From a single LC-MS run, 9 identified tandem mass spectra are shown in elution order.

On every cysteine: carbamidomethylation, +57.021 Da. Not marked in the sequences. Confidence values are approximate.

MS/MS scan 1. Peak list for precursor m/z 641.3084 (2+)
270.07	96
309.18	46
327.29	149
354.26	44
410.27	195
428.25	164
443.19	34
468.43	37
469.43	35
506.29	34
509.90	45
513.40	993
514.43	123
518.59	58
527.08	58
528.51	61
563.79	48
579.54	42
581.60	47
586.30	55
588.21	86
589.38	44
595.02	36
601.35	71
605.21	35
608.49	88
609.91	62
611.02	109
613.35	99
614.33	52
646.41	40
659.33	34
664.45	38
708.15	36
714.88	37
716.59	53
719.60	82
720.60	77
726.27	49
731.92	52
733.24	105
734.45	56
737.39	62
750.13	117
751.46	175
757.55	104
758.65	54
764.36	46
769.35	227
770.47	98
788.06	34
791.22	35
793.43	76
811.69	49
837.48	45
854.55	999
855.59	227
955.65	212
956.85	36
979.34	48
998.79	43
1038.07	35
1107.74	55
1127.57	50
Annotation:
m/z 513.40: y4
m/z 757.55: y6
m/z 854.55: y7
m/z 955.65: y8
m/z 1127.57: y10
m/z 327.29: b4
m/z 428.25: b5
m/z 769.35: b8
m/z 1107.74: b11
m/z 837.48: y7-NH3
m/z 309.18: b4-H2O
m/z 410.27: b5-H2O
m/z 751.46: b8-H2O
m/z 514.43: y4 isotope
m/z 758.65: y6 isotope
m/z 770.47: b8 isotope
m/z 855.59: y7 isotope
Top hit: GPGDTPEDPLQR
Confidence in the match: 99%
Matched intensity: 60%

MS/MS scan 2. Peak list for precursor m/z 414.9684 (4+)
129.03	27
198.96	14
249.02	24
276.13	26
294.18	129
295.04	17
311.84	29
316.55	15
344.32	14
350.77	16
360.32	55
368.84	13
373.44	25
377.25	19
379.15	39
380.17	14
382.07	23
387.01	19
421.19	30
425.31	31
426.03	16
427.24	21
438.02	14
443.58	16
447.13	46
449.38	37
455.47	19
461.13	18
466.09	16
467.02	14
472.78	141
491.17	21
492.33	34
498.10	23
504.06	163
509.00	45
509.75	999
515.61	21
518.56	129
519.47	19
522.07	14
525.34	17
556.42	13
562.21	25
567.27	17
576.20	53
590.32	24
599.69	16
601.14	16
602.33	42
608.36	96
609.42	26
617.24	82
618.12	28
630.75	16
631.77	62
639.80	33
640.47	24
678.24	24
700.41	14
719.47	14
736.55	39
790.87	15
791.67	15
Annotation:
m/z 294.18: y2
m/z 608.36: y5
m/z 736.55: y6
m/z 425.31: y7++
m/z 518.56: y8++
m/z 639.80: y10++
m/z 472.78: y11+++
m/z 379.15: b3
m/z 311.84: b5++
m/z 590.32: y5-H2O
m/z 380.17: b3 isotope
m/z 609.42: y5 isotope
Top hit: IQHQDWLQGKEFK
Confidence in the match: 99%
Matched intensity: 23%

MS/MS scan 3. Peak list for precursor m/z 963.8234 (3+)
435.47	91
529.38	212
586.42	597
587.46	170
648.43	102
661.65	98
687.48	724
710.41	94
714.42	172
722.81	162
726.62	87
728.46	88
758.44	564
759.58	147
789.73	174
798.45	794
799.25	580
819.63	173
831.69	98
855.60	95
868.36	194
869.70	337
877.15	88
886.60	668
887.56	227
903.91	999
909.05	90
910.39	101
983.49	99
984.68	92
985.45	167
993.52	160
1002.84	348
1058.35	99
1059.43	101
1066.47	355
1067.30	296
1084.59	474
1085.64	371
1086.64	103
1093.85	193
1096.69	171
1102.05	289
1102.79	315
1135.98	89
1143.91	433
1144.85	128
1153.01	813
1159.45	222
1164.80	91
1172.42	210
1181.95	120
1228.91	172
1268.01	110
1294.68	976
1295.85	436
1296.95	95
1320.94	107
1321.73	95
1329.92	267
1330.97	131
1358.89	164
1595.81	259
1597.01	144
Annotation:
m/z 529.38: y5
m/z 586.42: y6
m/z 687.48: y7
m/z 758.44: y8
m/z 886.60: y9
m/z 985.45: y10
m/z 714.42: y14++
m/z 1595.81: y16
m/z 798.45: y16++
m/z 903.91: y18++
m/z 983.49: b9
m/z 1084.59: b10
m/z 831.69: b16++
m/z 1002.84: b19++
m/z 1066.47: b20++
m/z 1102.05: b21++
m/z 1153.01: b22++
m/z 1329.92: b26++
m/z 1320.94: b26-H2O++
m/z 587.46: y6 isotope
m/z 759.58: y8 isotope
m/z 887.56: y9 isotope
m/z 1085.64: b10 isotope
m/z 1597.01: y16 isotope
Top hit: RAEALGQEQTPLPAAQDQVQATGPEAGR
Confidence in the match: 99%
Matched intensity: 55% | Protein match: Microtubule associated protein 6 (MAP6, E1B919) | Residues: 410-437

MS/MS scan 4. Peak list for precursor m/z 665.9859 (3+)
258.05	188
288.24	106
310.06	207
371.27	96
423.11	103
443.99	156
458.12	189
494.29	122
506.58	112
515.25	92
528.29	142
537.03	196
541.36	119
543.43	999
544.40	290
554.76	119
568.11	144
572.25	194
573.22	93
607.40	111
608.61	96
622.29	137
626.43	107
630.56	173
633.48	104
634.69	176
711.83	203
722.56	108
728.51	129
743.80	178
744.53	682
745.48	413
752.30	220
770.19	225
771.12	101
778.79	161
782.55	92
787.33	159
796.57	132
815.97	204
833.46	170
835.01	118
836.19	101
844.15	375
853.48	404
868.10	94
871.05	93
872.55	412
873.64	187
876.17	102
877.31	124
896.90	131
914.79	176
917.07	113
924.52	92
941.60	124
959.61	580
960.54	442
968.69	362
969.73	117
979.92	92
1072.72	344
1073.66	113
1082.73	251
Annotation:
m/z 796.57: y6
m/z 853.48: y7
m/z 968.69: y8
m/z 1082.73: y9
m/z 752.30: y12++
m/z 877.31: y14++
m/z 494.29: b4
m/z 728.51: b6
m/z 914.79: b7
m/z 458.12: b7++
m/z 515.25: b8++
m/z 844.15: b14++
m/z 969.73: y8 isotope
Top hit: DKHLYAWNDGNQMIYK
Confidence in the match: 99%
Matched intensity: 21% | Protein match: Olfactomedin like 1 (OLFML1, F1N583) | Residues: 377-392

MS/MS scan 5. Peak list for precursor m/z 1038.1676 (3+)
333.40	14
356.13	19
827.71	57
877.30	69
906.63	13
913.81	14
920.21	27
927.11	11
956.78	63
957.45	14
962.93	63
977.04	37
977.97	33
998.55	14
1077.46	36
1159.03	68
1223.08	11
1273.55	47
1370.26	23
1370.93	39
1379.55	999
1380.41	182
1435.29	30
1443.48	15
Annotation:
m/z 333.40: y3
m/z 906.63: y9
m/z 827.71: y16++
m/z 877.30: y17++
m/z 977.04: y19++
m/z 1077.46: y21++
m/z 1159.03: y22++
m/z 1273.55: y24++
m/z 1379.55: y26++
m/z 920.21: y26+++
m/z 962.93: y27+++
m/z 1370.26: y26-H2O++
Top hit: NLQPDTQYTVTVVPVYSEGDGGRTSDTGR
Confidence in the match: 90%
Matched intensity: 77% | Protein match: Collagen alpha-1(XII) chain (COL12A1, F1N401) | Residues: 1904-1932

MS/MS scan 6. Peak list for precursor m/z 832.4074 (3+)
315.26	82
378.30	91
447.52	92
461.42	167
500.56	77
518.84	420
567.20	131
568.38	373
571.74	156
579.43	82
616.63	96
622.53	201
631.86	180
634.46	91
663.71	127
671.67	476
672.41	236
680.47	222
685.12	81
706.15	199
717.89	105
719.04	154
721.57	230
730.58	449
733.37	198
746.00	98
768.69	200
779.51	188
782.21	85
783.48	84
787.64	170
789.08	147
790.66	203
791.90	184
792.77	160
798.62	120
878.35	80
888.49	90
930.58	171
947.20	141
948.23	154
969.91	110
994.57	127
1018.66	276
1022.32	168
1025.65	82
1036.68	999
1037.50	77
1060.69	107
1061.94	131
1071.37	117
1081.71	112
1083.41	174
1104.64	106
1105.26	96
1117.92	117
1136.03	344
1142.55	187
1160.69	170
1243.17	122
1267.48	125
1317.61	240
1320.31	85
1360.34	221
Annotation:
m/z 461.42: y5
m/z 1036.68: y10
m/z 518.84: y10++
m/z 717.89: y14++
m/z 768.69: y15++
m/z 1022.32: y19++
m/z 1160.69: b10
m/z 730.58: b13++
m/z 622.53: b11-H2O++
m/z 721.57: b13-H2O++
m/z 568.38: b5 or y11++
m/z 1037.50: y10 isotope
Top hit: NLQPDTQYTVTVVPVYSEGDGGR
Confidence in the match: 90%
Matched intensity: 32% | Protein match: Collagen alpha-1(XII) chain (COL12A1, F1N401) | Residues: 1904-1926

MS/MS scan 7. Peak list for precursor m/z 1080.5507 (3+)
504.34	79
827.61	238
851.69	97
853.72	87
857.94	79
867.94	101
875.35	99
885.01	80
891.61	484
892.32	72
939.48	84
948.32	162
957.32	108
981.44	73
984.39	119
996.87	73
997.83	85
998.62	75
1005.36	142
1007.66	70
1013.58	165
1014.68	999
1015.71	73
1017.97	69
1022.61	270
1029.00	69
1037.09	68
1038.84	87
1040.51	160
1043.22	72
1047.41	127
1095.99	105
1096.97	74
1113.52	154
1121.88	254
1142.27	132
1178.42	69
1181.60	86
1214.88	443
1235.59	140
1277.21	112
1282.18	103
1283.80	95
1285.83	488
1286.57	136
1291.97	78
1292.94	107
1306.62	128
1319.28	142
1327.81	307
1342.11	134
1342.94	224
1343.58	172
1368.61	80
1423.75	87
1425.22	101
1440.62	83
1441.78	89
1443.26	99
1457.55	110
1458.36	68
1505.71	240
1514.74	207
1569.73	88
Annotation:
m/z 504.34: y4
m/z 1014.68: y9
m/z 1214.88: y11
m/z 1327.81: y12
m/z 827.61: y16++
m/z 891.61: y17++
m/z 1121.88: y21++
m/z 1178.42: y22++
m/z 1235.59: y23++
m/z 1342.94: y25++
m/z 1043.22: y29+++
m/z 957.32: b18++
m/z 1013.58: b19++
m/z 1319.28: b25++
m/z 1368.61: b26++
m/z 1425.22: b27++
m/z 981.44: b9-NH3
m/z 1441.78: b13-NH3
m/z 1015.71: y9 isotope
Top hit: IVDDLTNNLCNSVKGPGDLEAPSNLVLSER
Confidence in the match: 90%
Matched intensity: 44% | Protein match: Collagen alpha-1(XII) chain (COL12A1, F1N401) | Residues: 1367-1396

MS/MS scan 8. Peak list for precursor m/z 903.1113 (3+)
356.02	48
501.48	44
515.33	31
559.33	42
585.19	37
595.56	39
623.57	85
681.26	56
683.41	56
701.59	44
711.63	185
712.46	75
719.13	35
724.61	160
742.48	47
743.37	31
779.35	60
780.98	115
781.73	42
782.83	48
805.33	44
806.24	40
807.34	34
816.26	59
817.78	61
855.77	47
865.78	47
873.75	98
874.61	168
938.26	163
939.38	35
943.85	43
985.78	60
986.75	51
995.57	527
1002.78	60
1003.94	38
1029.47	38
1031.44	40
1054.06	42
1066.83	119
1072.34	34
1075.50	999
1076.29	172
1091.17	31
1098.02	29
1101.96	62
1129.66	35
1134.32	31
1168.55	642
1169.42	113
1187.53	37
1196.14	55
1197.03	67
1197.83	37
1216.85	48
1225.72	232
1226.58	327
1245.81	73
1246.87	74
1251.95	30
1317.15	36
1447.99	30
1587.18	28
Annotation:
m/z 501.48: y4
m/z 711.63: y6
m/z 874.61: y7
m/z 1002.78: y8
m/z 1245.81: y11
m/z 623.57: y11++
m/z 681.26: y12++
m/z 1447.99: y13
m/z 724.61: y13++
m/z 780.98: y14++
m/z 938.26: y17++
m/z 1075.50: y19++
m/z 1168.55: y20++
m/z 1225.72: y21++
m/z 559.33: b5
m/z 985.78: y8-NH3
m/z 1129.66: b10-H2O
m/z 712.46: y6 isotope
m/z 1003.94: y8 isotope
Top hit: SGLDWCNAGWLSDGSVQYPITKPR
Confidence in the match: 90%
Matched intensity: 52% | Protein match: Hyaluronan and proteoglycan link protein 1 (HAPLN1, P55252) | Residues: 200-223

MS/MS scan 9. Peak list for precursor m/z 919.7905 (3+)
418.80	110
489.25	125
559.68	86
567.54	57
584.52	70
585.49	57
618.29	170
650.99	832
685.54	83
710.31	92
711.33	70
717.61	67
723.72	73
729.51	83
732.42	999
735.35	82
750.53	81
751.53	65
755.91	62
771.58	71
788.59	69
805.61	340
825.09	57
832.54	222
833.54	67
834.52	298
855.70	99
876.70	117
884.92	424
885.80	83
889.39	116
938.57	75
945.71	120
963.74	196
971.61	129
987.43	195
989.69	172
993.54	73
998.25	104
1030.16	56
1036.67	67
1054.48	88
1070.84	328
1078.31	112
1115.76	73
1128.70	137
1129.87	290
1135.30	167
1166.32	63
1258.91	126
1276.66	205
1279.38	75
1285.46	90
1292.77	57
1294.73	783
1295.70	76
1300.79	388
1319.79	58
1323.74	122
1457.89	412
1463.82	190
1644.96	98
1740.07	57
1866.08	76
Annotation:
m/z 489.25: y3
m/z 618.29: y4
m/z 717.61: y5
m/z 832.54: y6
m/z 945.71: y7
m/z 1300.79: y10
m/z 650.99: y10++
m/z 1463.82: y11
m/z 732.42: y11++
m/z 805.61: y12++
m/z 834.52: y13++
m/z 884.92: y14++
m/z 998.25: y16++
m/z 1078.31: y17++
m/z 1128.70: y18++
m/z 1285.46: y21++
m/z 989.69: b9
m/z 1294.73: b12
m/z 1457.89: b13
m/z 729.51: b13++
m/z 963.74: b17++
m/z 1070.84: b19++
m/z 1135.30: b20++
m/z 723.72: y11-H2O++
m/z 971.61: b9-H2O
m/z 1295.70: b12 isotope
Top hit: STLSLTCLITGFYPEEIDVEWQR
Confidence in the match: 99%
Matched intensity: 67%

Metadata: Derived from Bos taurus. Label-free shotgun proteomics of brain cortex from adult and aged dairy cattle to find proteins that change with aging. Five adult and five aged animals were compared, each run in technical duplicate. Proteolytic enzyme: trypsin. MS/MS on LTQ Orbitrap, fragmentation by CID. Fragment masses are of low resolution, good to about 0.5 m/z.